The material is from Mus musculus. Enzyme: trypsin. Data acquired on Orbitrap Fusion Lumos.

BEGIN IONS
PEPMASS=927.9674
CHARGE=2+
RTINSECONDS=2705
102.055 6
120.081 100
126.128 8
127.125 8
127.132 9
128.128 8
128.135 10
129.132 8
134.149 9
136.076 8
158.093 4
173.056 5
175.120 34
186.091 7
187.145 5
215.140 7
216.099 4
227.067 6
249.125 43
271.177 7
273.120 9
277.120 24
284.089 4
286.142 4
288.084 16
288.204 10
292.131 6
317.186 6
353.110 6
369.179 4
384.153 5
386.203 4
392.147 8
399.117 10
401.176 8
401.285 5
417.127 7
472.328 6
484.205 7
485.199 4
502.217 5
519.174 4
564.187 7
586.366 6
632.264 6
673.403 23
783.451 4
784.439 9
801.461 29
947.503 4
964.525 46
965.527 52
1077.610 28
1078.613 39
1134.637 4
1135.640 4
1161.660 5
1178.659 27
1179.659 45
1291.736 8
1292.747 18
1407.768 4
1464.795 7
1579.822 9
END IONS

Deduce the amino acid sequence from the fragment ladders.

Precursor m/z 927.9674, charge 2+, neutral mass 1853.920 Da.

Series: y; read from: C-terminus; start: water plus a proton (19.018):
y1 175.120: +156.102 = R
y2 288.204: +113.084 = L/I
y3 401.285: +113.081 = L/I
y4 472.328: +71.043 = A
y5 586.366: +114.038 = N
y6 673.403: +87.037 = S
y7 801.461: +128.058 = Q
y8 964.525: +163.064 = Y
y9 1077.610: +113.085 = L/I
y10 1178.659: +101.049 = T
y11 1291.736: +113.077 = L/I
Intact peptide (MH+) less the final y ion: 563.19 = an unassigned stretch

b ladder from the N-terminus, baseline proton = 1.007:
b2 277.120: +276.113 = a gap that may be E + F (this step gives no order)
b3 392.147: +115.027 = D

Joining the ladders at b 392.147 and y 1291.736: 172.05 = a gap that may be D + G (this step gives no order)

These singly charged ions give only part of the sequence: {276.113}D{172.05}LTLYQSNALLR. L is written for L/I.

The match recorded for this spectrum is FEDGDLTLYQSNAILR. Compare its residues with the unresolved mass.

276.113 Da is FE, whose residues add up to 276.111.
172.05 Da is GD, whose residues add up to 172.048.
Total: 1853.916 Da calculated, 1853.920 Da from the precursor.

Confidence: 99%
Ion assignments:
y1	175.120
y2	288.204
y3	401.285
y4	472.328
y5	586.366
y6	673.403
y7	801.461
y8	964.525
y9	1077.610
y10	1178.659
y11	1291.736
b2	277.120
b3	392.147
y1-NH3	158.093
y2-NH3	271.177
y7-H2O	783.451
y7-NH3	784.439
y8-NH3	947.503
a2	249.125
int(DG)	173.056
int(LT-CO)	187.145
int(LT)	215.140
int(QS)	216.099
int(SNA)	273.120
int(GDL)	286.142
int(DGD)	288.084
int(YQ)	292.131
int(SNAI)	386.203
int(QSNA)	401.176
int(EDGD)	417.127
immonium E	102.055
immonium F	120.081
immonium Y	136.076
y8 isotope	965.527